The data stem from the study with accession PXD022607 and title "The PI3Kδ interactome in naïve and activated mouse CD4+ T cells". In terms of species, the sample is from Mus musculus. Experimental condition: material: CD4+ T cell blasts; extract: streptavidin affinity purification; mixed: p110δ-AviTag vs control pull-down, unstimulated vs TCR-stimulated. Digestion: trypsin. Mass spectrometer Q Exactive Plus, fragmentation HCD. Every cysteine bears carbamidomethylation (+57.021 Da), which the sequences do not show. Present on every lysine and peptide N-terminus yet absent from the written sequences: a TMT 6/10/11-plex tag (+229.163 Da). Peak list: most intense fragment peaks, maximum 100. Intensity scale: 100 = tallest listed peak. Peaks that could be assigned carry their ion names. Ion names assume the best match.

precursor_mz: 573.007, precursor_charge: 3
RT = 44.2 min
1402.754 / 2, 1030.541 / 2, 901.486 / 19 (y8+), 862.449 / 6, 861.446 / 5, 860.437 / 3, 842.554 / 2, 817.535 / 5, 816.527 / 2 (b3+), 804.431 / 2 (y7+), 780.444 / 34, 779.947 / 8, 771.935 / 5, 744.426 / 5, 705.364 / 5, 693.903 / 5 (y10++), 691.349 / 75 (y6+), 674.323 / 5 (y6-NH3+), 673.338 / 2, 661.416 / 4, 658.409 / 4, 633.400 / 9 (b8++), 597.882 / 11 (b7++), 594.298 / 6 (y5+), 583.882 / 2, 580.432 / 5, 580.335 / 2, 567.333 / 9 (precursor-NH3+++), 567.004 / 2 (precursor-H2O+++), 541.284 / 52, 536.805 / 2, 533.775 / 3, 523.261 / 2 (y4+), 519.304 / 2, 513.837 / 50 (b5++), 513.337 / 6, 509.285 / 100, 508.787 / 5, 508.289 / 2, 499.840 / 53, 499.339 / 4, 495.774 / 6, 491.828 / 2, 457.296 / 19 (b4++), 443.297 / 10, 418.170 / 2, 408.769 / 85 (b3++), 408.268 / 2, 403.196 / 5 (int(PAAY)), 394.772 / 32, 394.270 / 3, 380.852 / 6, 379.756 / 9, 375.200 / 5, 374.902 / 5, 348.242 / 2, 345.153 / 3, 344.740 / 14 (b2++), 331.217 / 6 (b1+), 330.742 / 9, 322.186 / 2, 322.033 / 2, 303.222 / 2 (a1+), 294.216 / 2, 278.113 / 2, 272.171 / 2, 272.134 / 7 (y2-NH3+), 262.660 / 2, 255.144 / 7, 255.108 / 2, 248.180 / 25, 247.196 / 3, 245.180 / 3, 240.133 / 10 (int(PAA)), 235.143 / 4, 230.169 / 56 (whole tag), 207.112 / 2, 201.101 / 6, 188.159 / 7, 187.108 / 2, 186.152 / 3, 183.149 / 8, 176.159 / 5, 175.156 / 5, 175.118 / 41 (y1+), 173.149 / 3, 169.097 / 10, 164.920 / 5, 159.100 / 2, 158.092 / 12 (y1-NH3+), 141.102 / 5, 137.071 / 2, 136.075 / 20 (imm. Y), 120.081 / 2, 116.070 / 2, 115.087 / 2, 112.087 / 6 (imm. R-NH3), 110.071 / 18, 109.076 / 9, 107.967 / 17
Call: TKQPIPAAYNR - 0.99
Modified residues: only the fixed ones
Chemical formula: C72[13C]8H131N19[15N]2O20
Share of listed intensity explained: 45%
Cleavages seen: 9 of 10
Protein: Parafibromin (Cdc73, Q8JZM7)
Position in protein: 282-292
Taxon: Mus musculus